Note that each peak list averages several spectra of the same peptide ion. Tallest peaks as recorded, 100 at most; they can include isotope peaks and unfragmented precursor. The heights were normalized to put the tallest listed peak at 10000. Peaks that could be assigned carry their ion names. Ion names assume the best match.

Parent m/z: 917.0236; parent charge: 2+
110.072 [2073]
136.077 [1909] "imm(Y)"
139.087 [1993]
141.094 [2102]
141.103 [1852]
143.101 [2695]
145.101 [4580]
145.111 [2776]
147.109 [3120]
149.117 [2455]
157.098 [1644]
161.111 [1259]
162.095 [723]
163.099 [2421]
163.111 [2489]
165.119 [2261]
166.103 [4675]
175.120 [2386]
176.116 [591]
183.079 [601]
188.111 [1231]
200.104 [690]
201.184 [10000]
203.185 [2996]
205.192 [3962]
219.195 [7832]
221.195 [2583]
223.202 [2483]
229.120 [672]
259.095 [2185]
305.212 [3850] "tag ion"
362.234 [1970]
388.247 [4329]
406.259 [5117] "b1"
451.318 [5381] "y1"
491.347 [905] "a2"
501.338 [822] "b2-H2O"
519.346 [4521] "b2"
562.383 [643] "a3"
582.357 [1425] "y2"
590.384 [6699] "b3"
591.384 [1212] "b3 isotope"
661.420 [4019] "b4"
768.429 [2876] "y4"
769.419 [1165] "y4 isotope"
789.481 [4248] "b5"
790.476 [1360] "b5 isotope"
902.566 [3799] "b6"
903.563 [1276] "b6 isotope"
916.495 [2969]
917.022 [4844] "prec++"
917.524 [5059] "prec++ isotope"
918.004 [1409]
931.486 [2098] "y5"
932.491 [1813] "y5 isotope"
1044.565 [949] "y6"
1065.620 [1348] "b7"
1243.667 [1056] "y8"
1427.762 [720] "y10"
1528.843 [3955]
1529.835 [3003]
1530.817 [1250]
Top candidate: [iTRAQ8plex]-TLAAQLYGEMK[iTRAQ8plex]
Match probability: 99%
Modified residues: an iTRAQ 8-plex tag on the N-terminus and an iTRAQ 8-plex tag on K11 | Chemical formula: C68[13C]14H137N19[15N]2O23S | Theoretical neutral mass: 1832.0327 Da | Intensity explained: 42% | Cleavages seen: 9 of 10 | From protein: UvrABC system protein B (uvrB, P0A8F8) | Taxon: Escherichia coli | Residues the ladder does not order: G8-E9

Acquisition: organism=Escherichia coli. The spectra were recorded with HCD fragmentation.